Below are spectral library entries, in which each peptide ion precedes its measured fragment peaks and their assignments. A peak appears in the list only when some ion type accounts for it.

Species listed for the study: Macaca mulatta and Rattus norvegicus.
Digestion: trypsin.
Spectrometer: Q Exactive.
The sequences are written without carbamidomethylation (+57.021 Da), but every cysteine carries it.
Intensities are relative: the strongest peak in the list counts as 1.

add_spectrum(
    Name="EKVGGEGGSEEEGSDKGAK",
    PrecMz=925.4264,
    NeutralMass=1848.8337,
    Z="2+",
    x=[129.10,147.11,240.13,258.14,275.17,339.20,357.21,403.27,662.34,796.85,916.41,920.43,1193.53,1250.55,1436.60,1447.58,1493.63,1592.69],
    i=[0.78,0.14,0.86,0.32,0.57,0.18,0.68,0.85,0.31,0.18,1.00,0.11,0.16,0.72,0.13,0.46,0.92,0.41],
    ion=["y1-H2O","y1","b2-H2O","b2","y3","b3-H2O","b3","y4","y7","y17++","p-H2O++","y9","y12","y13","y15","b15","y16","y17"]
)
Conf.: 0.99

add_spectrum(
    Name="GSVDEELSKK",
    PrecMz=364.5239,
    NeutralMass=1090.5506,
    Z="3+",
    x=[84.04,84.08,86.10,88.04,102.06,117.07,129.10,130.09,145.06,147.11,216.13,226.12,275.21,358.20,362.24,374.12,424.72,474.25,475.32,586.35,604.36,733.41,848.43],
    i=[0.18,0.89,0.64,0.09,0.20,0.32,1.00,0.29,0.22,0.49,0.17,0.07,0.12,0.19,0.26,0.14,0.32,0.07,0.22,0.09,0.25,0.15,0.28],
    ion=["imm E-H2O","imm K-NH3","imm L/I","imm D","imm E","a2","y1-H2O","y1-NH3","b2","y1","a3","b3-H2O","y2","y6-H2O++","y3","int DEE","y7++","y8++","y4","y5-H2O","y5","y6","y7"]
)
Conf.: 0.99